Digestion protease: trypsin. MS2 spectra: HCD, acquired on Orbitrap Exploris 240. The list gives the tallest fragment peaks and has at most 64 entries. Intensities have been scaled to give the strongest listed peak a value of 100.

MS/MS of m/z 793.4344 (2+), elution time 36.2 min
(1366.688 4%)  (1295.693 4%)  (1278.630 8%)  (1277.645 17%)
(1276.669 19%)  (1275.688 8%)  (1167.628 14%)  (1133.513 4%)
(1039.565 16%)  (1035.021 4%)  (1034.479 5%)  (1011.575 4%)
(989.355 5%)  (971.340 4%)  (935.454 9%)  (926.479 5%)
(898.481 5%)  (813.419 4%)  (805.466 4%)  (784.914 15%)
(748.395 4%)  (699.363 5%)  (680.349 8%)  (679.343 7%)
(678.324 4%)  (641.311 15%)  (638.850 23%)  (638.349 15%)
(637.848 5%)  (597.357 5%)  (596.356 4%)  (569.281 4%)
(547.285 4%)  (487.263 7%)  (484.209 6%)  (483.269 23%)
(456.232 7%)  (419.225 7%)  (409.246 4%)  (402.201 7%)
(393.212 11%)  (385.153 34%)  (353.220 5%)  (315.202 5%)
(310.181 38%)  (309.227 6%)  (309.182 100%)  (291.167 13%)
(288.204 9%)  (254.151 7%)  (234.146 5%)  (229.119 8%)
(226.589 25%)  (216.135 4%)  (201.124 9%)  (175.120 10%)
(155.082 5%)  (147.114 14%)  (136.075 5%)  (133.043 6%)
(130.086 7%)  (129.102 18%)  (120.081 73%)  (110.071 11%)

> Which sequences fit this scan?
WNRLENLLQQGSK, 99%

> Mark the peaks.
ion	m/z
y1	147.114
y2	234.146
y3	291.167
y4	419.225
y5	547.285
b5	699.363
b7	926.479
b8	1039.565
b9	1167.628
b10	1295.693
y1-H2O	129.102
y1-NH3	130.086
y2-H2O	216.135
y4-NH3	402.201
a8	1011.575
precursor-NH3(2+)	784.914

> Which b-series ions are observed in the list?
b5, b7, b8, b9 and b10.

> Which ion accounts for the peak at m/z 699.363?
The peak at m/z 699.363 is b5: the first 5 residues (WNRLE), charge 1+.

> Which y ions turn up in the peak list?
y1, y2, y3, y4 and y5.